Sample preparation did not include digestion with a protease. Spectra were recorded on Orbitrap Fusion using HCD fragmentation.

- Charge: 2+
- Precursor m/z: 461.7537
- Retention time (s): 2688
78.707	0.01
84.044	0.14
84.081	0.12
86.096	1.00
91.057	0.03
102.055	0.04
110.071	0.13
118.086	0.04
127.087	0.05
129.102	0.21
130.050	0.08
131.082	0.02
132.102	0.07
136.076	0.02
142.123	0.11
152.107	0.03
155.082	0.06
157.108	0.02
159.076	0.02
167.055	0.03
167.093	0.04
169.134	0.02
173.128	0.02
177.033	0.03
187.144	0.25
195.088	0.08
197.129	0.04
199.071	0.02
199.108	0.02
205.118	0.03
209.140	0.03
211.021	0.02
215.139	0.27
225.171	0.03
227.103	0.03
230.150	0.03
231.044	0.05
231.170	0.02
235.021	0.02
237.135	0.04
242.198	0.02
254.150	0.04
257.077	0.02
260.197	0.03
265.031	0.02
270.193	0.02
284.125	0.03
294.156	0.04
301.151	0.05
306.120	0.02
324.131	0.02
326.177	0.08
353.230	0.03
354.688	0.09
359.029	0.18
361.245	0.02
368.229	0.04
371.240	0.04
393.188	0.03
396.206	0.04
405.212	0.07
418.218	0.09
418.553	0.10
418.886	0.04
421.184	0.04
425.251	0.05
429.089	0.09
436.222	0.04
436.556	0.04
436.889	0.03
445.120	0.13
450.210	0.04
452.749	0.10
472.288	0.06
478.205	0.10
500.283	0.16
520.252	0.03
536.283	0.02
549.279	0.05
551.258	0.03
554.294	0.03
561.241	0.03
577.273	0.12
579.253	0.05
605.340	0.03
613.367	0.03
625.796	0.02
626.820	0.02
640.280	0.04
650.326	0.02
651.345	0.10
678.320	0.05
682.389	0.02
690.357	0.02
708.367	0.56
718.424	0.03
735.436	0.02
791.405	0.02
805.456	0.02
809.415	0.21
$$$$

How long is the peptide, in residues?
The peptide is 9 residues long.

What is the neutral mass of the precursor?
921.493 Da, the result of (m/z minus 1.00728) times 2.

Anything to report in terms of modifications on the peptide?
None.

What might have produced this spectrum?
ITGPEGHVL (99%)

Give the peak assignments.
84.044 [imm. E-H2O]; 86.096 [imm. L/I]; 102.055 [imm. E]; 110.071 [imm. H]; 127.087 [internal GP-CO]; 131.082 [internal TG-CO]; 132.102 [y1]; 155.082 [internal GP]; 159.076 [internal TG]; 167.093 [internal GH-CO]; 187.144 [a2]; 195.088 [internal GH]; 197.129 [b2-H2O]; 199.108 [internal PE-CO]; 209.140 [internal HV-CO]; 215.139 [b2]; 227.103 [internal PE]; 231.170 [y2]; 237.135 [internal HV]; 254.150 [b3-H2O]; 284.125 [internal GPE]; 294.156 [internal GHV]; 306.120 [internal EGH-H2O]; 324.131 [internal EGH]; 326.177 [y6++]; 354.688 [y7++]; 368.229 [y3]; 396.206 [b8++]; 405.212 [y8++]; 421.184 [internal PEGH]; 425.251 [y4]; 452.749 [parent-H2O++]; 520.252 [internal PEGHV]; 536.283 [y5-H2O]; 554.294 [y5]; 651.345 [y6]; 690.357 [y7-H2O]; 708.367 [y7]; 791.405 [b8]; 809.415 [y8]

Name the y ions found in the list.
y1, y2, y3, y4, y5, y6, y7 and y8.

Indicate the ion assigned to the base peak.
That's imm. L/I at m/z 86.096, in other words the immonium ion of leucine or isoleucine.